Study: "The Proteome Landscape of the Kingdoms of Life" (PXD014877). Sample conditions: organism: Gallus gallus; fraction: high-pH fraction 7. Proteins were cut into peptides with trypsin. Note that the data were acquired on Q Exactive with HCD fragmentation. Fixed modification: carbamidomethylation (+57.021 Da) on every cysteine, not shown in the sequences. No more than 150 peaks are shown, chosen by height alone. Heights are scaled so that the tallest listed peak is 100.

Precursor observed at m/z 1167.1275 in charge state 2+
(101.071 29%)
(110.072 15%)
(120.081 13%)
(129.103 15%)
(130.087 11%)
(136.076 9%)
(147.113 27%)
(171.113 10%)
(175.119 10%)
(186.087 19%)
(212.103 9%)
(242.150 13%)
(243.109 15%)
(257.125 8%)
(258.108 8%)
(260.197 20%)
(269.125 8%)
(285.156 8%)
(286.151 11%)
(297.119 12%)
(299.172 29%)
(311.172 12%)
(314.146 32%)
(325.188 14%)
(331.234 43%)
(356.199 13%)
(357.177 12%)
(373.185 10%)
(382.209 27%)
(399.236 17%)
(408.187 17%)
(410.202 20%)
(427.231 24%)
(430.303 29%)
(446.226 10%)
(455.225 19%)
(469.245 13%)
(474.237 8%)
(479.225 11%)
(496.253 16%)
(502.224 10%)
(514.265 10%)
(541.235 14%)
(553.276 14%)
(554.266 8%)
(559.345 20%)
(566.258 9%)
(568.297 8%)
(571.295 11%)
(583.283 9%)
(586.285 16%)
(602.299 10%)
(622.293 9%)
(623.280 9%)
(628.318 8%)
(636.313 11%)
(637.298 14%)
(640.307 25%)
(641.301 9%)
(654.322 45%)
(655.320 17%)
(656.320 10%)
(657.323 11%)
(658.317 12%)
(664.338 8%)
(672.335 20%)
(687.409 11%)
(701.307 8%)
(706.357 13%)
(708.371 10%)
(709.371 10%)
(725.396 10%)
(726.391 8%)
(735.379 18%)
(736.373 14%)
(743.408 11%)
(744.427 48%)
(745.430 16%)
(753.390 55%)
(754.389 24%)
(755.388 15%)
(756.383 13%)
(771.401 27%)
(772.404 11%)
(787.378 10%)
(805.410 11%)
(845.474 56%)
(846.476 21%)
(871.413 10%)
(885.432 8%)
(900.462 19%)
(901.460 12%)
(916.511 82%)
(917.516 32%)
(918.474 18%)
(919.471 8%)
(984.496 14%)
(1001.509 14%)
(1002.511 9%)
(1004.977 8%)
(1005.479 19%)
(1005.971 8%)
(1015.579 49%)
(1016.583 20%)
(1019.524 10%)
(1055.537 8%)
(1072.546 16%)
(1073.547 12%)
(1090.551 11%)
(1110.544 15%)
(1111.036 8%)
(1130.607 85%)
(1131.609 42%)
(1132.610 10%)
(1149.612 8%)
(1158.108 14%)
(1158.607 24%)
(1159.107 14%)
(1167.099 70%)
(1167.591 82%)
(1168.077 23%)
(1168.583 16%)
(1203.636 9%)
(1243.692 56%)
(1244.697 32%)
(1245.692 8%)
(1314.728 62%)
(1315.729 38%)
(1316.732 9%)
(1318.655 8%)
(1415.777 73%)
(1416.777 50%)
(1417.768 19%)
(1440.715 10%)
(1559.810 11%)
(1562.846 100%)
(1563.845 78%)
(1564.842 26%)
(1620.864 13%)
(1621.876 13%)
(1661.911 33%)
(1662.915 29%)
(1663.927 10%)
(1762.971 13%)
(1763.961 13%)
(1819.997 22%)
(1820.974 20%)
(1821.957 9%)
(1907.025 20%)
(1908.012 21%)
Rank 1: IGQGASGTVFTAIDVATGQEVAIK
Posterior probability: 90%
Other candidates: none close
Mods: none
Matched intensity: 68%
Bonds covered: 21 of 23
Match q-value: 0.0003
Observed mass: 2332.240 Da
Stretches of unproven order: I1-G2, G4-A5
Ions assigned: 101.071 (imm(Q)) | 120.081 (imm(F)) | 129.103 (y1-H2O) | 130.087 (y1-NH3) | 147.113 (y1) | 171.113 (b2) | 186.087 (internal GQ) | 243.109 (internal GQG) | 257.125 (internal QGA) | 258.108 (internal QE) | 260.197 (y2) | 299.172 (b3) | 314.146 (internal GQGA) | 331.234 (y3) | 357.177 (internal QEV) | 399.236 (a5) | 410.202 (b5-NH3) | 427.231 (b5) | 430.303 (y4) | 496.253 (b6-H2O) | 514.265 (b6) | 553.276 (b7-H2O) | 559.345 (y5) | 654.322 (b8-H2O) | 655.320 (b8-H2O isotope) | 656.320 (b8-H2O 2nd isotope) | 672.335 (b8) | 687.409 (y6) | 743.408 (a9) | 744.427 (y7) | 745.430 (y7 isotope) | 753.390 (b9-H2O) | 754.389 (b9-H2O isotope) | 755.388 (b9-H2O 2nd isotope) | 771.401 (b9) | 772.404 (b9 isotope) | 845.474 (y8) | 846.476 (y8 isotope) | 900.462 (b10-H2O) | 901.460 (b10-H2O isotope) | 916.511 (y9) | 917.516 (y9 isotope) | 918.474 (b10) | 919.471 (b10 isotope) | 1001.509 (b11-H2O) | 1002.511 (b11-H2O isotope) | 1015.579 (y10) | 1016.583 (y10 isotope) | 1019.524 (b11) | 1072.546 (b12-H2O) | 1073.547 (b12-H2O isotope) | 1090.551 (b12) | 1130.607 (y11) | 1131.609 (y11 isotope) | 1132.610 (y11 2nd isotope) | 1158.108 (precursor-H2O 2+) | 1158.607 (precursor-NH3 2+) | 1159.107 (precursor-NH3 2+ isotope) | 1203.636 (b13) | 1243.692 (y12) | 1244.697 (y12 isotope) | 1245.692 (y12 2nd isotope) | 1314.728 (y13) | 1315.729 (y13 isotope) | 1316.732 (y13 2nd isotope) | 1318.655 (b14) | 1415.777 (y14) | 1416.777 (y14 isotope) | 1562.846 (y15) | 1563.845 (y15 isotope) | 1564.842 (y15 2nd isotope) | 1661.911 (y16) | 1662.915 (y16 isotope) | 1663.927 (y16 2nd isotope) | 1762.971 (y17) | 1763.961 (y17 isotope) | 1819.997 (y18) | 1907.025 (y19) | 1908.012 (y19 isotope)